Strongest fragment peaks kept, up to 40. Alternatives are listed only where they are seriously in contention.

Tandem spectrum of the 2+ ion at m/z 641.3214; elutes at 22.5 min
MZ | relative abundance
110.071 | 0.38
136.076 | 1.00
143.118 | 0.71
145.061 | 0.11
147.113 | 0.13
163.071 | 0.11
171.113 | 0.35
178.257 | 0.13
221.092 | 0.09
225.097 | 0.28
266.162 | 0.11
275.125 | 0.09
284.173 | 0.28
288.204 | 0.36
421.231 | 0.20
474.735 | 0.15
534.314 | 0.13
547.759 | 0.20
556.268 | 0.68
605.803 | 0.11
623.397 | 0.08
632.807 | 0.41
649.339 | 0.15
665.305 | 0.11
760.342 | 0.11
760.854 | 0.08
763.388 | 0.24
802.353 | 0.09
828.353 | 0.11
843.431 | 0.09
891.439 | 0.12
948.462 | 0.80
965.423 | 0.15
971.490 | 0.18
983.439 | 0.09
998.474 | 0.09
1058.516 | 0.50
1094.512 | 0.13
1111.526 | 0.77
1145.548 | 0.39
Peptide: AVYGQNDIHHK, 99%
PTMs: none | Chemical formula: C56H84N18O17 | Error: +1.6 ppm | Share of listed intensity explained: 71% | Cleavages seen: 10 of 10 | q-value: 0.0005 | From protein: Ras GTPase-activating protein-binding protein 2 (G3BP2, Q9UN86) | Position in protein: 54-64 | Species: Homo sapiens
Identified fragments:
y1	147.113
y2	284.173
y3	421.231
y4	534.314
y5	649.339
y6	763.388
y7	891.439
y8	948.462
y8^2+	474.735
y9	1111.526
y9^2+	556.268
y10^2+	605.803
b2	171.113
b9	998.474
y2-H2O	266.162
y9-NH3	1094.512
y9-NH3^2+	547.759
a2	143.118
precursor-NH3^2+	632.807
int YG	221.092
int HH	275.125
immonium H	110.071
immonium Y	136.076

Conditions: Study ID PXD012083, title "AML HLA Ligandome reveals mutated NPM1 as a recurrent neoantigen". Sample origin: Homo sapiens. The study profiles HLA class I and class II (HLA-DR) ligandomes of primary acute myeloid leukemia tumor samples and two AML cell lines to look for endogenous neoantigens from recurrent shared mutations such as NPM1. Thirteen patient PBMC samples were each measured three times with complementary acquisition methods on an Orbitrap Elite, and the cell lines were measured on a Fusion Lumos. Conditions of this sample: clinical group: acute myeloid leukemia; extract: HLA-bound peptides (immunoprecipitation). Digestion: none; peptides measured without protease treatment. Fragmentation technique: HCD.